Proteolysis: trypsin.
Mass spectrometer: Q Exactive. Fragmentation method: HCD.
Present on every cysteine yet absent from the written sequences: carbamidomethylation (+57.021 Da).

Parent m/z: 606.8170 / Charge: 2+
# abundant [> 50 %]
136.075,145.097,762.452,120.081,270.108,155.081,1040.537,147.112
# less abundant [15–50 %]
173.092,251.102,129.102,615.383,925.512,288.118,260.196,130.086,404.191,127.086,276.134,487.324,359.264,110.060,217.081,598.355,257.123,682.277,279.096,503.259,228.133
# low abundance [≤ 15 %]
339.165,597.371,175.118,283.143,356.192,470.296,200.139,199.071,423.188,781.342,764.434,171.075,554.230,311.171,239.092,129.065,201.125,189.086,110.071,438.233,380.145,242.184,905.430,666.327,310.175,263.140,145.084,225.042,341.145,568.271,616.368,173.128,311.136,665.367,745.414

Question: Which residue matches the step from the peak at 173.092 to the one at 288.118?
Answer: The gap is 115.026, which matches aspartate (D), residue mass 115.027.

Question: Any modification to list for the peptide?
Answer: No, none.

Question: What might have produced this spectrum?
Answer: ATDYFQQVLK, probability 0.99

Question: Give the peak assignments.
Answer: 147.112 -> y1; 260.196 -> y2; 359.264 -> y3; 487.324 -> y4; 615.383 -> y5; 762.452 -> y6; 925.512 -> y7; 1040.537 -> y8; 173.092 -> b2; 288.118 -> b3; 129.102 -> y1-H2O; 130.086 -> y1-NH3; 242.184 -> y2-H2O; 470.296 -> y4-NH3; 598.355 -> y5-NH3; 745.414 -> y6-NH3; 155.081 -> b2-H2O; 270.108 -> b3-H2O; 145.097 -> a2; 189.086 -> internal-TD-CO; 199.071 -> internal-TD-H2O; 200.139 -> internal-QV-CO; 217.081 -> internal-TD; 228.133 -> internal-QV; 251.102 -> internal-DY-CO; 257.123 -> internal-QQ; 276.134 -> internal-FQ; 279.096 -> internal-DY; 283.143 -> internal-YF-CO; 311.136 -> internal-YF; 356.192 -> internal-QQV; 380.145 -> internal-TDY; 404.191 -> internal-FQQ; 503.259 -> internal-FQQV; 120.081 -> imm. F; 136.075 -> imm. Y

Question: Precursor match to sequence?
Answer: Calculated m/z 606.8166 implies an error of +0.7 ppm.

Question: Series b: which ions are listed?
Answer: b2 and b3.

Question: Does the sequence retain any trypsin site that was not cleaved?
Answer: Count: 0.